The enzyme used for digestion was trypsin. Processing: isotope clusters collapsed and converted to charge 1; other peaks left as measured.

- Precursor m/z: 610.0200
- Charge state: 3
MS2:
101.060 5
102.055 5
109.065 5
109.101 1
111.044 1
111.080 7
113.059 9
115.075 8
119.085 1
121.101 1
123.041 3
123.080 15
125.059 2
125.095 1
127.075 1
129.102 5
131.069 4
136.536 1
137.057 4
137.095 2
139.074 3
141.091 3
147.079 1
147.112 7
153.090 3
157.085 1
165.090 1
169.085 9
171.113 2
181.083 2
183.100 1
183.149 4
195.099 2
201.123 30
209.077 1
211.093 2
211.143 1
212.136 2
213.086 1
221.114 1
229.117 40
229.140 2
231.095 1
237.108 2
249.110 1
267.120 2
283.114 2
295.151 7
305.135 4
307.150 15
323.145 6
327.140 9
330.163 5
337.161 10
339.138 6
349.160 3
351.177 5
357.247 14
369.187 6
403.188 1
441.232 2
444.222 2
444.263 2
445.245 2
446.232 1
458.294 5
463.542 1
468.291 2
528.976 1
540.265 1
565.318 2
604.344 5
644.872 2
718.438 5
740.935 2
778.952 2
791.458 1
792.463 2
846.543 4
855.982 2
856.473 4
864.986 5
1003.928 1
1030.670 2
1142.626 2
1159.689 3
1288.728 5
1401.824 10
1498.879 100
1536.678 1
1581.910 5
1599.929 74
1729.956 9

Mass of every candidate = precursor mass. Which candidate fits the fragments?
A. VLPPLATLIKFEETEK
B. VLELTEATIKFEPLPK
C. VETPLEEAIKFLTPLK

Answer: C
The matched b and y ions number 2 for A, 3 for B and 15 for C.

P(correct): 99%
Labelled peaks: imm E (102.06), y(1)-H2O+ (129.10), y(1)+ (147.11), int(PL-CO) (183.15), a(2)+ (201.12), int(PL) (211.14), int(ET-H2O) (213.09), b(2)+ (229.12), int(ET) (231.10), b(3)+ (330.16), y(3)+ (357.25), int(ETPL) (441.23), y(4)+ (458.29), int(PLEEA) (540.27), parent-NH3+++ (604.34), y(11)++ (644.87), y(6)+ (718.44), y(13)-H2O++ (740.94), y(14)-H2O++ (791.46), y(7)+ (846.54), y(15)-H2O++ (855.98), y(15)-NH3++ (856.47), y(15)++ (864.99), y(9)+ (1030.67), y(10)+ (1159.69), y(11)+ (1288.73), y(12)+ (1401.82), y(13)+ (1498.88), y(14)-H2O+ (1581.91), y(14)+ (1599.93)